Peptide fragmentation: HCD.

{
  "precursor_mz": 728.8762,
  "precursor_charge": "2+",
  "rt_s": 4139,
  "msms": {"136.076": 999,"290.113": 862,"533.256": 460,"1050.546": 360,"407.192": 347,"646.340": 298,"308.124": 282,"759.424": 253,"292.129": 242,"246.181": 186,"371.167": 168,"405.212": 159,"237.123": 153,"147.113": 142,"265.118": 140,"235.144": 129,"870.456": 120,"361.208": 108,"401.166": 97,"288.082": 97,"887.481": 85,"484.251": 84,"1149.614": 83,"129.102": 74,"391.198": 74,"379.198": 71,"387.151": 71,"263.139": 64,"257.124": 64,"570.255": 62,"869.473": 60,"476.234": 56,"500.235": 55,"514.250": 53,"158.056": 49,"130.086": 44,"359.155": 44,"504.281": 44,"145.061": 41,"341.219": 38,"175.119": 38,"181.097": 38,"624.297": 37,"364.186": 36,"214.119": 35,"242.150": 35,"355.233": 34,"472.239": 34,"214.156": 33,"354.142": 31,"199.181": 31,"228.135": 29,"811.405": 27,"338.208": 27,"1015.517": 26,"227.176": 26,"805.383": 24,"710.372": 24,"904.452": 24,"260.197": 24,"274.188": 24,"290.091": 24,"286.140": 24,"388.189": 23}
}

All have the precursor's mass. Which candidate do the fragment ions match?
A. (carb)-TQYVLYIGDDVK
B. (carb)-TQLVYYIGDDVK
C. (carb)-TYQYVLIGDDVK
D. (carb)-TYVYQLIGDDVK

Option D, (carb)-TYVYQLIGDDVK.

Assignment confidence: 90%
Explained peaks:
mz,ion
129.10,y1-H2O
130.09,y1-NH3
136.08,imm. Y
145.06,b1
147.11,y1
199.18,LI-CO internal
214.16,QL-CO internal
227.18,LI internal
235.14,YV-CO internal
242.15,QL internal
246.18,y2
263.14,YV internal
286.14,IGD internal
288.08,GDD internal
290.11,b2-H2O
292.13,YQ internal
308.12,b2
355.23,QLI internal
361.21,y3
379.20,a3
387.15,GDDV internal
391.20,VYQ internal
401.17,IGDD internal
405.21,YQL internal
407.19,b3
476.23,y4
504.28,VYQL internal
533.26,y5
570.26,b4
646.34,y6
759.42,y7
811.41,b6
869.47,y8-H2O
870.46,y8-NH3
887.48,y8
1050.55,y9
1149.61,y10